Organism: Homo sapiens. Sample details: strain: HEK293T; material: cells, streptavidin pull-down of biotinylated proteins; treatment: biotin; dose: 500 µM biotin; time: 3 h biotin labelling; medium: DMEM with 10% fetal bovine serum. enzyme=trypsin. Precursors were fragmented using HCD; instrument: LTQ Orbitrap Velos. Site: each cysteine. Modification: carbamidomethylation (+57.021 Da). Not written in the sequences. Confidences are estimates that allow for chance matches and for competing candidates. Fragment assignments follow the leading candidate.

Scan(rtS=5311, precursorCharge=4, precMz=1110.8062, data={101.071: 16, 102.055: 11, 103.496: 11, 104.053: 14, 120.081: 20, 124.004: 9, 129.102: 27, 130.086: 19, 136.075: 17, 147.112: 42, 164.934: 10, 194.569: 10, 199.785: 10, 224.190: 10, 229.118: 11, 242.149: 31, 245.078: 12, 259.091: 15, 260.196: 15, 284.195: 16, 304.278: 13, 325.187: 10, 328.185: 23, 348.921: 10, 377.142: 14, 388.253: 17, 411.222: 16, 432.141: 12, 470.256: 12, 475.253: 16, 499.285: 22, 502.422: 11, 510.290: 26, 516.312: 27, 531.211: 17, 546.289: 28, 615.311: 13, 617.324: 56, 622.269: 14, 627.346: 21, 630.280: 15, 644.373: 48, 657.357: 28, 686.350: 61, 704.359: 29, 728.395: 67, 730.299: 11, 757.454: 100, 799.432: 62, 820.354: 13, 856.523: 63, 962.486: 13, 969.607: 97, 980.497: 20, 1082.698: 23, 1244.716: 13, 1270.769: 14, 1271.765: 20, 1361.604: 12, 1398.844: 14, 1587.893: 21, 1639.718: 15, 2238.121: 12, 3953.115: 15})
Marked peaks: [(757.454, "y6"), (969.607, "y8"), (856.523, "y7"), (644.373, "y5"), (147.112, "y1"), (516.312, "y4"), (129.102, "y1-H2O"), (1082.698, "y9"), (499.285, "y4-NH3"), (627.346, "y5-NH3"), (1271.765, "y11 iso1"), (120.081, "imm. F"), (130.086, "y1-NH3"), (136.075, "imm. Y"), (388.253, "y3"), (101.071, "imm. Q"), (260.196, "y2"), (104.053, "imm. M"), (1270.769, "y11"), (622.269, "b5"), (377.142, "int. NDF"), (470.256, "int. IQLD"), (102.055, "imm. E")]
Rank 1: YSEELKSSQDELNDFIIQLDEEVEGMQSTILVLQQQLK
Reliability: 90%
Other contenders: nothing close
PTMs: none | Elemental formula: C193H311N47O70S | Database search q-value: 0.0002 | From protein: Pre-mRNA-splicing regulator WTAP (WTAP, Q15007) | Protein positions: 193-230